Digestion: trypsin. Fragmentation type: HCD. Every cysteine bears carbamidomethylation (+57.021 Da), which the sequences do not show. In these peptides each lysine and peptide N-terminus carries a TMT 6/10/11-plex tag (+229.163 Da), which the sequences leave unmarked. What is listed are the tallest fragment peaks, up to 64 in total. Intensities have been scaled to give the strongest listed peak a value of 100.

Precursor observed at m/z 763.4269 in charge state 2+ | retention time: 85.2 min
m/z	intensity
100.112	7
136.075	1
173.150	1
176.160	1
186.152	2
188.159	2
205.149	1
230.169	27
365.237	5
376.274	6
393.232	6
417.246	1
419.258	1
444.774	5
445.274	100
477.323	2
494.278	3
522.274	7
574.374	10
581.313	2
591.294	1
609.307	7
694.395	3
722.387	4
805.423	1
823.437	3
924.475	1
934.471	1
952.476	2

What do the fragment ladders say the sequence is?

Precursor record: m/z 763.4269 | charge 2+ | neutral mass 1524.839 Da.

Series: y; read from: C-terminus; start: water plus a proton (19.018):
y1 376.274: +357.256 = K(+229.16)
y2 477.323: +101.049 = T
y3 574.374: +97.051 = P
Spacing between the final y ion and MH+: 951.47 = an unresolved gap

b ladder, starting at 1.007 for a proton, read from the N-terminus:
b1 393.232: +392.225 = Y with the terminal +229.16
b2 522.274: +129.042 = E
b3 609.307: +87.033 = S
b4 722.387: +113.080 = L/I
b5 823.437: +101.050 = T
b6 952.476: +129.039 = E
Spacing between the final b ion and MH+ minus water: 555.36 = an unresolved gap

The peptide in the match is YESLTEPTK, at 1524.844 Da by calculation. Note that the steps do not separate L from I.

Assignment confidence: confident
Peak assignments: Imm-Y (136.075); whole tag (230.169); a1 (365.237); y1 (376.274); b1 (393.232); y2 (477.323); a2 (494.278); b2 (522.274); y3 (574.374); a3 (581.313); b3-H2O (591.294); b3 (609.307); a4 (694.395); b4 (722.387); b5-H2O (805.423); b5 (823.437); a6 (924.475); b6-H2O (934.471); b6 (952.476)